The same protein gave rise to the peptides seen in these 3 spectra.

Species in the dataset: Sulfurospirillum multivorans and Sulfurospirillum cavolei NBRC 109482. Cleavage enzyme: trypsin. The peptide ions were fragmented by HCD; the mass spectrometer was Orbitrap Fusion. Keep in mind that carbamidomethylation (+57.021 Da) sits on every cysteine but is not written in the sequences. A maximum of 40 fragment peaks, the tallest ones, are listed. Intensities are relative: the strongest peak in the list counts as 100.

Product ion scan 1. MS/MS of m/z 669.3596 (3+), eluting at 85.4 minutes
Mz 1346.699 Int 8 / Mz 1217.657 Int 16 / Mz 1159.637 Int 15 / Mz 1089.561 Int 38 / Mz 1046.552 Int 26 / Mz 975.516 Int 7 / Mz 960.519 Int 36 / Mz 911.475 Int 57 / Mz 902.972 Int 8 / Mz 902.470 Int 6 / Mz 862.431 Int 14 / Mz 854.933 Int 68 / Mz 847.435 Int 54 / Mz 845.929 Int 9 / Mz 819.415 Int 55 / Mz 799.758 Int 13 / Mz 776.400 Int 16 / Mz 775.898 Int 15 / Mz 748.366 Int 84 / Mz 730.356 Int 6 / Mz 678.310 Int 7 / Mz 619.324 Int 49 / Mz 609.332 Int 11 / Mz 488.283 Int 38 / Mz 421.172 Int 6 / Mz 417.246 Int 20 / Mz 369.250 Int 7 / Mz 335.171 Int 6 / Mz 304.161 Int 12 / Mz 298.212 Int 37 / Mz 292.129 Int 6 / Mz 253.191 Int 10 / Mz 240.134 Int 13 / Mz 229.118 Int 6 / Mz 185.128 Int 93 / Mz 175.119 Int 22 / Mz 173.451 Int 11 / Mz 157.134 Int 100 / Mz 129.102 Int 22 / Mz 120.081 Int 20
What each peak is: 157.134 (a2), 185.128 (b2), 748.366 (y6), 854.933 (y15++), 911.475 (y16++), 819.415 (y14++), 847.435 (y7), 619.324 (y5), 1089.561 (y9), 488.283 (y4), 298.212 (b3), 960.519 (y8), 1046.552 (b10), 175.119 (y1), 120.081 (Imm-F), 417.246 (y3), 1217.657 (y10), 776.400 (y13++ 13C), 775.898 (y13++), 1159.637 (b11), 304.161 (y2), 609.332 (y10++), 845.929 (y15-H2O++), 1346.699 (y11), 902.972 (y16-H2O++ 13C), 369.250 (b4), 902.470 (y16-H2O++), 421.172 (internal SGFE), 292.129 (internal SGF), 730.356 (y6-H2O), 229.118 (internal VE)
Matches:
* ALLASGFEKELVEMALER - high

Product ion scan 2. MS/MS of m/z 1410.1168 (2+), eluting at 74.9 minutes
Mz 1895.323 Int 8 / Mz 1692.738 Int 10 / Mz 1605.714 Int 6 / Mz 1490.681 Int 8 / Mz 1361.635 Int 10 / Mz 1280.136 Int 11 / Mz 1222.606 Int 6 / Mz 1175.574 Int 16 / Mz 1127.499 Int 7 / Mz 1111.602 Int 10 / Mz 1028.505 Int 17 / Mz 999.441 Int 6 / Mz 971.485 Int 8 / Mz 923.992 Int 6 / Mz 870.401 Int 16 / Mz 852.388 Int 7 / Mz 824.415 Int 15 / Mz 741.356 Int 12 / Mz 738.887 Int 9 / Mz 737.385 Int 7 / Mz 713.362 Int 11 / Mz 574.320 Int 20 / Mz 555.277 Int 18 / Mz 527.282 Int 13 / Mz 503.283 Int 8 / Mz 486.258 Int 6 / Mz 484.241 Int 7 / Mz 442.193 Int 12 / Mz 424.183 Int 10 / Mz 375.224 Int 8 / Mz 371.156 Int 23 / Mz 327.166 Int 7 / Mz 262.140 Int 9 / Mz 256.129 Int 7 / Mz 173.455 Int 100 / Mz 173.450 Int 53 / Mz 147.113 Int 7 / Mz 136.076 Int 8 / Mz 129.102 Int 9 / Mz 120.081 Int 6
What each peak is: 371.156 (internal PSAD), 574.320 (y5), 555.277 (b6), 1028.505 (y9), 1175.574 (y10), 870.401 (b8), 824.415 (y7), 527.282 (a6), 442.193 (b5), 741.356 (b7), 713.362 (a7), 424.183 (b5-H2O), 1361.635 (y12), 1692.738 (y15), 129.102 (y1-H2O), 262.140 (y2), 375.224 (y3), 1490.681 (y13), 136.076 (Imm-Y), 503.283 (y4), 971.485 (y8), 256.129 (b3), 737.385 (y6), 1127.499 (b10), 484.241 (internal PSADL), 852.388 (b8-H2O), 327.166 (b4), 147.113 (y1), 999.441 (b9), 1605.714 (y14), 486.258 (y4-NH3), 120.081 (Imm-F)
Matches:
* APSADLWEEQSDEGEFGFSYAQIDK - high

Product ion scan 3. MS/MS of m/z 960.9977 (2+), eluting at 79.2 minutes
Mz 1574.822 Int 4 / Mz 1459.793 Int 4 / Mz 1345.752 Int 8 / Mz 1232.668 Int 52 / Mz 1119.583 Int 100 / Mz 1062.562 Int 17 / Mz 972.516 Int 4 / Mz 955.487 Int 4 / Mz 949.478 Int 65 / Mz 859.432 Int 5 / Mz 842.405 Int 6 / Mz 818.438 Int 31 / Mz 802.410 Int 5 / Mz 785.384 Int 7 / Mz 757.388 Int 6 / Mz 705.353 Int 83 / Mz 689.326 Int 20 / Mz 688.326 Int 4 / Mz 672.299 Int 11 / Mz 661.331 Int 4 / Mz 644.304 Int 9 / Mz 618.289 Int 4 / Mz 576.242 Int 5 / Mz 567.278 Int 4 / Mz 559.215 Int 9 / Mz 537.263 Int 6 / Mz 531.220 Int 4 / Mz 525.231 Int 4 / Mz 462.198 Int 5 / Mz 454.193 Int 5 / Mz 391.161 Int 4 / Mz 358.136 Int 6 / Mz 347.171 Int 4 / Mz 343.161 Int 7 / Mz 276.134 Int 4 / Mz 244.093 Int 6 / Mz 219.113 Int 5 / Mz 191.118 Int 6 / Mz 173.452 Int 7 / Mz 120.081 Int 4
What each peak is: 1119.583 (y11), 705.353 (y7), 949.478 (y9), 1232.668 (y12), 818.438 (y8), 689.326 (b6), 1062.562 (y10), 672.299 (b6-NH3), 559.215 (b5-NH3), 1345.752 (y13), 343.161 (internal DNL), 785.384 (b7-NH3), 191.118 (a2), 358.136 (internal QDN), 842.405 (b8-NH3), 537.263 (y5), 244.093 (internal QD), 576.242 (b5), 802.410 (b7), 462.198 (b4), 859.432 (b8), 219.113 (b2), 276.134 (internal FQ), 1459.793 (y14), 391.161 (internal FQD), 1574.822 (y15), 972.516 (b9), 120.081 (Imm-F), 661.331 (a6), 688.326 (y7-NH3), 347.171 (b3), 955.487 (b9-NH3)
Matches:
* AFQDNLLGIMLPASTSSR - high

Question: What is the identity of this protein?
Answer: NH(3)-dependent NAD(+) synthetase (nadE, A0AA86AMJ9, Sulfurospirillum multivorans).

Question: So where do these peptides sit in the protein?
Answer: AFQDNLLGIMLPASTSSR (47-64), APSADLWEEQSDEGEFGFSYAQIDK (180-204), ALLASGFEKELVEMALER (218-235).

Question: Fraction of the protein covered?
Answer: They account for 61 of the protein's 255 residues (24%).